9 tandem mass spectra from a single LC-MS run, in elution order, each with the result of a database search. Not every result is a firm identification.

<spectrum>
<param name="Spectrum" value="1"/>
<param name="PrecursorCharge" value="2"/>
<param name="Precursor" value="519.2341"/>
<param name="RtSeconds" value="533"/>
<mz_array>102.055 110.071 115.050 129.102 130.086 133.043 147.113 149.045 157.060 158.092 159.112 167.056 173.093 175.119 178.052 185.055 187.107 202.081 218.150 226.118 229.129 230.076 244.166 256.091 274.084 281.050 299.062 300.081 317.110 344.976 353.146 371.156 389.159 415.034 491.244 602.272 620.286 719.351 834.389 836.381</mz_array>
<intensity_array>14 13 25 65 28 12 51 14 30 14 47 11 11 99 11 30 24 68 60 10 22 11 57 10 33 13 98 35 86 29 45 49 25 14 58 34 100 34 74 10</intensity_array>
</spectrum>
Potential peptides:
  SNDVEGSEAK as its M+2 isotope (99%)
Fragment matches: 620.286 [y6]; 317.110 [b3]; 834.389 [y8]; 202.081 [b2]; 129.102 [y1-H2O]; 218.150 [y2]; 491.244 [y5]; 147.113 [y1]; 300.081 [b3-NH3]; 719.351 [y7]; 602.272 [y6-H2O]; 185.055 [b2-NH3]; 130.086 [y1-NH3]; 102.055 [imm E]; 230.076 [int(ND)]

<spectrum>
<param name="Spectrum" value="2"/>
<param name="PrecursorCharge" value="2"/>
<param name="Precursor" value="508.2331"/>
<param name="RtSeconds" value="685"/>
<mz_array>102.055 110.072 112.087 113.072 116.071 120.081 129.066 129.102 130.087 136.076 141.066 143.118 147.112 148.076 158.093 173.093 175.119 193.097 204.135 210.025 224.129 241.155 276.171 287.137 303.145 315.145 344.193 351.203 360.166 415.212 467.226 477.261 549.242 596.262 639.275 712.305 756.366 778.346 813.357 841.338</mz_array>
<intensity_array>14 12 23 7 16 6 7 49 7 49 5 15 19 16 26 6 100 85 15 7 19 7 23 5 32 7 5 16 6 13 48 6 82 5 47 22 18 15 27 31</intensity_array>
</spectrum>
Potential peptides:
  [+57.0215]-YRGDYER (60%)
  other (40%)
Fragment matches: 175.119 [y1]; 193.097 [a1]; 549.242 [b4]; 136.076 [imm Y]; 467.226 [y3]; 639.275 [y5]; 158.093 [y1-NH3]; 112.087 [imm R-NH3]; 712.305 [b5]; 778.346 [y6-NH3]; 102.055 [imm E]; 360.166 [b2-NH3]; 287.137 [y2-NH3]

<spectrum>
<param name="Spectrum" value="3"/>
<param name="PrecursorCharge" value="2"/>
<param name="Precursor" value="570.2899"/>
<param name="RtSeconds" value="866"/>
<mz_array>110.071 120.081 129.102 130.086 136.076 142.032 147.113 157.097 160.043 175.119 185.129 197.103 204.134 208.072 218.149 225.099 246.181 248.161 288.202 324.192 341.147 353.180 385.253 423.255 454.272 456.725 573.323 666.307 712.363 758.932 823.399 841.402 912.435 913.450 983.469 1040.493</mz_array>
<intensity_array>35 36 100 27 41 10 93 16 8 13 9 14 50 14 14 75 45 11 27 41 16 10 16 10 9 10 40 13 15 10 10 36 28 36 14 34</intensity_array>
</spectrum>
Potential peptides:
  VGAAEEELH[+57.0215]K (70%)
  other (30%)
Fragment matches: 129.102 [a2]; 147.113 [y1]; 841.402 [y6]; 110.071 [imm H]; 1040.493 [y9]; 912.435 [y7]; 130.086 [y1-NH3]; 157.097 [b2]; 712.363 [y5]; 983.469 [y8]; 456.725 [y7++]; 823.399 [y6-H2O]; 454.272 [y3]

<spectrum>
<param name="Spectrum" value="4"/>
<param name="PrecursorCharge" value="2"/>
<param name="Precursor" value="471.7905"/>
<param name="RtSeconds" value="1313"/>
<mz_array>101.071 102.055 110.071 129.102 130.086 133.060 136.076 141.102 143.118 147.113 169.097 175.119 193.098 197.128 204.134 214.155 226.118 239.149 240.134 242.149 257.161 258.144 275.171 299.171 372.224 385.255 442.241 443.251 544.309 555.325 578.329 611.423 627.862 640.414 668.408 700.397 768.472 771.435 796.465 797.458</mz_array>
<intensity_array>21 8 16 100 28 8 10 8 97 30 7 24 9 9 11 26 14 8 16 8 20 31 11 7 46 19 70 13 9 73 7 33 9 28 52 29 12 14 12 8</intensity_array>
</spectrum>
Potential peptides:
  RAVDLIQK (80%)
  other (20%)
Fragment matches: 129.102 [y1-H2O]; 555.325 [b5]; 442.241 [b4]; 668.408 [b6]; 258.144 [y2-NH3]; 147.113 [y1]; 640.414 [a6]; 130.086 [y1-NH3]; 101.071 [imm Q]; 257.161 [y2-H2O]; 796.465 [b7]; 768.472 [a7]; 275.171 [y2]

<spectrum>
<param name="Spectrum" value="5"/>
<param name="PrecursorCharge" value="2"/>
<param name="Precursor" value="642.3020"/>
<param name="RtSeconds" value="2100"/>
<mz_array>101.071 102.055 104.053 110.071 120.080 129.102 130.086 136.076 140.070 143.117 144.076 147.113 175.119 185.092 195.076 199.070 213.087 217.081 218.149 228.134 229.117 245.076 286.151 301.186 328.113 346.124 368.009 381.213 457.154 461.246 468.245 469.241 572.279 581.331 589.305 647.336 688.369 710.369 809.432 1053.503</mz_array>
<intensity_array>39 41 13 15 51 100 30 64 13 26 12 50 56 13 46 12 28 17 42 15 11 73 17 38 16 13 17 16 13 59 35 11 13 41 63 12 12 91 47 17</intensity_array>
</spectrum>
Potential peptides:
  ETDEVELSYAK (99%)
Fragment matches: 129.102 [y1-H2O]; 710.369 [y6]; 245.076 [int(DE)]; 136.076 [imm Y]; 147.113 [y1]; 809.432 [y7]; 218.149 [y2]; 102.055 [a1]; 581.331 [y5]; 468.245 [y4]; 130.086 [y1-NH3]; 213.087 [b2-H2O]; 217.081 [int(TD)]; 1053.503 [y9]; 328.113 [b3-H2O]; 381.213 [y3]; 457.154 [b4-H2O]; 346.124 [b3]; 199.070 [int(TD-H2O)]; 229.117 [int(EV)]

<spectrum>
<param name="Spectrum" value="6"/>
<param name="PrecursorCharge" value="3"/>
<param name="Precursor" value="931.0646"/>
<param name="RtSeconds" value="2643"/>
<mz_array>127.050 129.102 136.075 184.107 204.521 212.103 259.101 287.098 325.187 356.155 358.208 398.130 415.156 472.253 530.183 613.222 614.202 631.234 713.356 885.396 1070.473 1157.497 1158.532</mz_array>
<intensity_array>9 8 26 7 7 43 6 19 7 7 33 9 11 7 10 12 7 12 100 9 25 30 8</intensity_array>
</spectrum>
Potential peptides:
  [+57.0215]-NDQDTWDYTNPNLSGQGDPGSNPNK (40%)
  other (60%)
Fragment matches: 713.356 [y7]; 212.103 [int(NP)]; 358.208 [y3]; 1157.497 [y12]; 136.075 [imm Y]; 1070.473 [y11]; 287.098 [b2]; 631.234 [b5]; 613.222 [b5-H2O]; 415.156 [b3]; 530.183 [b4]; 885.396 [y9]; 398.130 [b3-NH3]; 129.102 [y1-H2O]; 325.187 [int(PNL)]; 472.253 [y4]; 184.107 [int(NP-CO)]; 356.155 [int(PGSN)]; 614.202 [b5-NH3]; 259.101 [a2]

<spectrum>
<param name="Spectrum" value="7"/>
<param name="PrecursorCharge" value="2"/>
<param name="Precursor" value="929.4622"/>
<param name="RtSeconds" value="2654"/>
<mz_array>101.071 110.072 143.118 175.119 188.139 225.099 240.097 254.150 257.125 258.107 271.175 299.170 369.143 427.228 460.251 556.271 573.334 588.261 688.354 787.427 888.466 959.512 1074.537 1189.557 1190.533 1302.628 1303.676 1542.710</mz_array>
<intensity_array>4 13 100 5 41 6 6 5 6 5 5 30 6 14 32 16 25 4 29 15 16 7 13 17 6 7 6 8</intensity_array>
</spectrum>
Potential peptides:
  [+57.0215]-LQQELDDATVDLGQQK (70%)
  other (30%)
Fragment matches: 143.118 [a1]; 460.251 [y4]; 299.170 [b2]; 688.354 [y6]; 573.334 [y5]; 1189.557 [y11]; 556.271 [b4]; 888.466 [y8]; 787.427 [y7]; 427.228 [b3]; 1074.537 [y10]; 1542.710 [y14-NH3]; 1302.628 [y12]; 959.512 [y9]; 240.097 [int(QE-H2O)]; 257.125 [int(QQ)]; 258.107 [int(QE)]; 271.175 [a2]; 101.071 [imm Q]

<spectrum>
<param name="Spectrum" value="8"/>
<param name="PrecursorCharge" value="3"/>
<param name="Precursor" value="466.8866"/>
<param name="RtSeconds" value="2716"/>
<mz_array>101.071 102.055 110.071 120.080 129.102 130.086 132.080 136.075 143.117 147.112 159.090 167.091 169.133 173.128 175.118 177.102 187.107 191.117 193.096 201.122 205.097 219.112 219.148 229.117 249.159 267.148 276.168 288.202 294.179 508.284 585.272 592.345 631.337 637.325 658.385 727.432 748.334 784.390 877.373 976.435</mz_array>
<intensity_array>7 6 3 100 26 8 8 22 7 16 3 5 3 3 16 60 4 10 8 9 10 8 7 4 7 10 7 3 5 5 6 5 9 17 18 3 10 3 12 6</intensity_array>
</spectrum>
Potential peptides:
  GFAFVEYESH[+57.0215]R (60%)
  GFAFVEYE[+57.0215]SHR (10%)
  other (30%)
The site of the modification is ambiguous.
Fragment matches under the best match: 120.080 [imm F]; 177.102 [a2]; 136.075 [imm Y]; 175.118 [y1]; 877.373 [y6]; 748.334 [y5]; 191.117 [int(FA-CO)]; 205.097 [b2]; 201.122 [int(VE-CO)]; 219.112 [int(FA)]; 102.055 [imm E]; 585.272 [y4]; 229.117 [int(VE)]; 110.071 [imm H]

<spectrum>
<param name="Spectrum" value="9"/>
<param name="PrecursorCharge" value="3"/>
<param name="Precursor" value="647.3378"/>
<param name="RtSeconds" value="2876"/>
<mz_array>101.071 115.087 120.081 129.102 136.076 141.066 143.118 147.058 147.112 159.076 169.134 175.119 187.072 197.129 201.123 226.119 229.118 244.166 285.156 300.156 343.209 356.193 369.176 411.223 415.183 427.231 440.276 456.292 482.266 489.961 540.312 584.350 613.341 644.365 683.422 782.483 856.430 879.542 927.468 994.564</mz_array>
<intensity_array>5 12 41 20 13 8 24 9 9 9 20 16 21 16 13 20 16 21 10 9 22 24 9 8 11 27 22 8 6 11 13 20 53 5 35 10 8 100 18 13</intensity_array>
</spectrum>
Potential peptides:
  [+57.0215]-INAAIFTPQAQDPQNVR (75%)
  other (25%)
Fragment matches: 613.341 [y5]; 120.081 [imm F]; 427.231 [b4]; 356.193 [b3]; 143.118 [a1]; 927.468 [y8]; 175.119 [y1]; 540.312 [b5]; 285.156 [b2]; 856.430 [y7]; 101.071 [imm Q]

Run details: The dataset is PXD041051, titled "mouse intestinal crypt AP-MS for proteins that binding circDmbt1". The material is from Mus musculus. Biotin-coupled circDmbt1 or control RNA probe bound to avidin magnetic beads, incubated with intestinal crypt protein extract; bound proteins eluted, silver stained and analysed by LC-MS/MS on a Q Exactive. The sample: material: intestinal crypt protein extract; treatment: control RNA probe pull-down; extract: biotin RNA probe pull-down eluate. The protease here was trypsin. Instrument: Q Exactive (fragmentation by HCD).